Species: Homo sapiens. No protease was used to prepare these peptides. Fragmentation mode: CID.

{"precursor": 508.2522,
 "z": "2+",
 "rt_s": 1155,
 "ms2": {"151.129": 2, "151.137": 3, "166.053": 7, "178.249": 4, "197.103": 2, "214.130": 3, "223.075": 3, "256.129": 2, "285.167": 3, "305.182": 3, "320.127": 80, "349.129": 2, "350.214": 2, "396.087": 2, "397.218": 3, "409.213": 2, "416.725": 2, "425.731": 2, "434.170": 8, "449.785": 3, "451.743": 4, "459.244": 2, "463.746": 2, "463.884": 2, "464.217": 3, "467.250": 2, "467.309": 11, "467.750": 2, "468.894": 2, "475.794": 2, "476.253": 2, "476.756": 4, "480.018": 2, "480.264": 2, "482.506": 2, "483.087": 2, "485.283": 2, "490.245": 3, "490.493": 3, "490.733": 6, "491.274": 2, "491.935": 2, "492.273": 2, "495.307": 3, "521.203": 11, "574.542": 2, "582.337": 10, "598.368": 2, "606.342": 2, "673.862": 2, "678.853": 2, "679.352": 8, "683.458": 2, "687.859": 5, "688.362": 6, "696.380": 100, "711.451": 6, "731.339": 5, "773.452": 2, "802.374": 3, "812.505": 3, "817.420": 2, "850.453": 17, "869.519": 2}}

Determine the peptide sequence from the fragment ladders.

With m/z 508.2522 and charge 2+, the precursor has a neutral mass of 1014.490 Da.

y ions read from the C-terminal end; the starting point is water plus a proton (19.018):
y1 166.053: +147.035 = M(+15.99)
y2 223.075: +57.022 = G
y3 320.127: +97.052 = P
y4 434.170: +114.043 = N
y5 521.203: +87.033 = S
y7 731.339: +210.136 = a gap, perhaps L/I + P
y8 802.374: +71.035 = A
Last y ion to whole peptide (MH+): 213.12 = a gap, perhaps G + R, or N + V

Reading the b ions from the N-terminus, with a proton (1.007) as the start:
b2 214.130: +213.123 = a gap, perhaps G + R, or N + V
b3 285.167: +71.037 = A
b5 495.307: +210.140 = a gap, perhaps L/I + P
b6 582.337: +87.030 = S
b7 696.380: +114.043 = N
b9 850.453: +154.073 = a gap, perhaps G + P
Final b -> MH+ less water: 147.03 = M(+15.99)

What the steps support is [213.123 Da]A[210.140 Da]SNPGM(ox); they leave the rest open.

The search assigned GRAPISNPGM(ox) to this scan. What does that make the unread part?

213.123 = GR (calculated 213.123)
210.140 = PI (calculated 210.137)
The peptide's calculated mass is 1014.492 Da.

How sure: 0.99
Identified fragments: 166.053 (y1) | 197.103 (b2-NH3) | 214.130 (b2) | 223.075 (y2) | 256.129 (y3-CH4SO) | 285.167 (b3) | 320.127 (y3) | 397.218 (b8++) | 416.725 (b9-H2O++) | 425.731 (b9++) | 434.170 (y4) | 467.309 (a5) | 476.253 (precursor-CH4SO++) | 495.307 (b5) | 521.203 (y5) | 582.337 (b6) | 679.352 (b7-NH3) | 696.380 (b7) | 731.339 (y7) | 802.374 (y8) | 850.453 (b9)